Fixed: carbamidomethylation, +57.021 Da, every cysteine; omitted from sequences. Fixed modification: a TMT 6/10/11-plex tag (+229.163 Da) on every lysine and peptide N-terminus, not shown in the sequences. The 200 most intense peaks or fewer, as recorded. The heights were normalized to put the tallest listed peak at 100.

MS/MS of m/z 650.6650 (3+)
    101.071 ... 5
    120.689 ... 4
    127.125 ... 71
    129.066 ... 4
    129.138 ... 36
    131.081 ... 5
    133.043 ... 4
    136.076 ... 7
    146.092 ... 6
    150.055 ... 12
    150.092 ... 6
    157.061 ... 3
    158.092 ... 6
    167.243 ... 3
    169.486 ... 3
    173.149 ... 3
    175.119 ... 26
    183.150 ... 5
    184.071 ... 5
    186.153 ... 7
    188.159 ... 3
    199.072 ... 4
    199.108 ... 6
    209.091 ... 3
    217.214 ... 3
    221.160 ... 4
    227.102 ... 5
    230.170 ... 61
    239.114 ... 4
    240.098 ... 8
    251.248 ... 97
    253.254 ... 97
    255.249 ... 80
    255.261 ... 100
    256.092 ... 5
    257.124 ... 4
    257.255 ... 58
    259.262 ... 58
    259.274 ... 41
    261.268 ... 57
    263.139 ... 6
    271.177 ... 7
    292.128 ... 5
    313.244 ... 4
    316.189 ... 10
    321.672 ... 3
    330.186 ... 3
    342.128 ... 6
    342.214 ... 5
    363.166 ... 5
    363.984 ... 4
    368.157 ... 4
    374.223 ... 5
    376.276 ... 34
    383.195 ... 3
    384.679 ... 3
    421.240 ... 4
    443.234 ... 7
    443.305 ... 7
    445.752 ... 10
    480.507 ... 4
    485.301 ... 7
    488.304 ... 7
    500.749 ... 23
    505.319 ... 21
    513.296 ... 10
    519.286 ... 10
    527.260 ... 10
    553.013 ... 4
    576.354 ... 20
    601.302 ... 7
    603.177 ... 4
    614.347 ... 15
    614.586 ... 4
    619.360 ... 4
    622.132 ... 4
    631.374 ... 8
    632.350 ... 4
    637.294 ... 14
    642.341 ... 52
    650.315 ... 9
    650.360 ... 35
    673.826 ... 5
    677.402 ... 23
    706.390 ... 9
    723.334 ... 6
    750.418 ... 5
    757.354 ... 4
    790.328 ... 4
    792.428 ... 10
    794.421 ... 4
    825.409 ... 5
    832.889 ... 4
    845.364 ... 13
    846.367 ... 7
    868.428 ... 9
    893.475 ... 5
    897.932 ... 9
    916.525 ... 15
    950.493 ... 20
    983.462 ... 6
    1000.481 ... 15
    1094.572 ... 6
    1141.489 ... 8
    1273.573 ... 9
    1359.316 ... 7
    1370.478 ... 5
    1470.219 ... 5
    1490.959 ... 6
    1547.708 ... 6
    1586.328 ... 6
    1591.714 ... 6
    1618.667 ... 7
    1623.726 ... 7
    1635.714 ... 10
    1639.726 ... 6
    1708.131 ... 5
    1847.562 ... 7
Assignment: SGREPEDGTDTAEK, probability 99%
Modified residues: only the fixed ones
Error: -0.6 ppm
Share of listed intensity explained: 29%
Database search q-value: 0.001
Precursor neutral mass: 1948.973 Da
Peaks accounted for: tag reporter = 127.125, tag reporter = 129.138, tag ion = 230.170, b_4-NH3^2 = 321.672, b_4^2 = 330.186, int(PED) = 342.128, b_2 = 374.223, y_1 = 376.276, b_6^2 = 443.234, b_7^2 = 500.749, y_2 = 505.319, b_3-NH3 = 513.296, y_3 = 576.354, b_10^2 = 637.294, b_4-NH3 = 642.341, y_4 = 677.402, b_12^2 = 723.334, y_5 = 792.428, b_6-NH3 = 868.428, y_6 = 893.475, y_7 = 950.493, b_7-NH3 = 983.462, b_7 = 1000.481, b_10 = 1273.573

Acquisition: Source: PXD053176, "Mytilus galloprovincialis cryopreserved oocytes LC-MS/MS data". Taxonomy: Mytilus galloprovincialis. Digest: trypsin. The data come from LTQ Orbitrap Elite.